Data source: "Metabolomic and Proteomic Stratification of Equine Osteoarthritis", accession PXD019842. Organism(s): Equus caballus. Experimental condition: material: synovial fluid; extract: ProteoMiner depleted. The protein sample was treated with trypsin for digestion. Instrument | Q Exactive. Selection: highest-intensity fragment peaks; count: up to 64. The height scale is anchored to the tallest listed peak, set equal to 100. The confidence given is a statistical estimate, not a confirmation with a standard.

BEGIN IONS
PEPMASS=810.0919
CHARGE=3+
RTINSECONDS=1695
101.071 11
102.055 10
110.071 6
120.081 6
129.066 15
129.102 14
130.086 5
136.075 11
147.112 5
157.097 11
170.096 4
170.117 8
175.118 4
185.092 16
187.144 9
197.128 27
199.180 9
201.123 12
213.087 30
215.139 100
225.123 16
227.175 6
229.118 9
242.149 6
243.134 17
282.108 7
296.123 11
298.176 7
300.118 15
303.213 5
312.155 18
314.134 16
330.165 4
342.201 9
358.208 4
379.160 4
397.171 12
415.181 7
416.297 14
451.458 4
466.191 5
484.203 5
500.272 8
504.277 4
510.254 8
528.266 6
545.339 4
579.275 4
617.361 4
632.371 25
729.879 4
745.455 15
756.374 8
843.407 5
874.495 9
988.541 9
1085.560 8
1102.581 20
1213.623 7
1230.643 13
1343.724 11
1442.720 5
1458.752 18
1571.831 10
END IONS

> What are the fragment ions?
101.071 imm. Q; 102.055 a_1+; 129.102 y_1-H2O+; 130.086 y_1-NH3+; 147.112 y_1+; 157.097 internal SP-CO; 185.092 internal SP; 199.180 internal LL-CO; 201.123 internal IS; 213.087 internal PD; 215.139 a_2+; 225.123 b_2-H2O+; 227.175 internal LL; 229.118 internal LD; 242.149 internal LQ; 243.134 b_2+; 282.108 internal SPD-H2O; 296.123 internal PDT-H2O; 298.176 internal ISP; 300.118 internal SPD; 303.213 y_2+; 312.155 b_3-H2O+; 314.134 internal PDT; 330.165 b_3+; 342.201 internal LLD; 415.181 internal PDTT; 416.297 y_3+; 528.266 internal PDTTL; 545.339 y_4+; 632.371 y_5+; 729.879 y_12++; 745.455 y_6+; 874.495 y_7+; 988.541 y_8+; 1085.560 y_9-NH3+; 1102.581 y_9+; 1213.623 y_10-NH3+; 1230.643 y_10+; 1343.724 y_11+; 1458.752 y_12+; 1571.831 y_13+

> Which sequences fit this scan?
EISPDTTLLDLQNNEISELRK 99%

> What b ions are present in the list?
b2 and b3.

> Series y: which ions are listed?
y1, y2, y3, y4, y5, y6, y7, y8, y9, y10, y11, y12 and y13.